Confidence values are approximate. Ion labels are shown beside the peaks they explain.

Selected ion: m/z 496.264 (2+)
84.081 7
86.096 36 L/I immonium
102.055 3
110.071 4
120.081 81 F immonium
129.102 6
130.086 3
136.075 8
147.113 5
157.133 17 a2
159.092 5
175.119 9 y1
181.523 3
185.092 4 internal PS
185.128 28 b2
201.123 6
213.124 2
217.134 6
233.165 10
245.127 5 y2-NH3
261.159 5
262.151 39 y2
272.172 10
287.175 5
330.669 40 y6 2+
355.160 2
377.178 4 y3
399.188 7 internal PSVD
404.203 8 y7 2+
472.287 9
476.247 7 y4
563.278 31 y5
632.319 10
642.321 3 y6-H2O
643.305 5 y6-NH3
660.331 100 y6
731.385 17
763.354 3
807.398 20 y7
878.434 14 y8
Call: LAFPSVDSR
Match confidence: 99%
Modified residues: none | Elemental formula: C44H70N12O14 | Calculated monoisotopic mass: 990.5134 Da | Explained intensity: 78% | Bonds covered: 8 of 8 | Observed mass: 990.513 Da | Residues the ladder does not order: none

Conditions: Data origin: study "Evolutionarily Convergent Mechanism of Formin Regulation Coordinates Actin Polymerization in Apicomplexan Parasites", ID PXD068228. Species: Toxoplasma gondii ME49. Conditions of this sample: strain: ME49; extract: in-gel tryptic digest. Digestion: trypsin. Instrument of acquisition: Orbitrap Eclipse.